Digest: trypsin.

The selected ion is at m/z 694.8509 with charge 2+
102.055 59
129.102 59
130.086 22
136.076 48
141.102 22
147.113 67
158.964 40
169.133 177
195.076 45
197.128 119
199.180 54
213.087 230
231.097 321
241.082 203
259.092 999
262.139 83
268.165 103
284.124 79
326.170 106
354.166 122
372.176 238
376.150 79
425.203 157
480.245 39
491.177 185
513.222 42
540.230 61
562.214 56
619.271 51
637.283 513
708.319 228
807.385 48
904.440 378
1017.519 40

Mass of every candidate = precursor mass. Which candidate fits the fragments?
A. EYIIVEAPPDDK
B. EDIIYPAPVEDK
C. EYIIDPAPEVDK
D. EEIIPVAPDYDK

Choose D, EEIIPVAPDYDK. A count of matched b and y ions gives 2 for A, 2 for B, 2 for C and 11 for D.

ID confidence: very high, 99%
Peak assignments:
259.092 b2+
637.283 y5+
904.440 y8+
231.097 a2+
372.176 b3+
213.087 internal PD
708.319 y6+
241.082 b2-H2O+
491.177 internal PDYD
169.133 internal PV-CO
425.203 y3+
354.166 b3-H2O+
197.128 internal PV
268.165 internal PVA
262.139 y2+
376.150 internal PDY
284.124 internal APD
147.113 y1+
540.230 y4+
102.055 a1+
129.102 y1-H2O+
619.271 y5-H2O+
807.385 y7+
136.076 imm(Y)
1017.519 y9+
480.245 internal PVAPD
130.086 y1-NH3+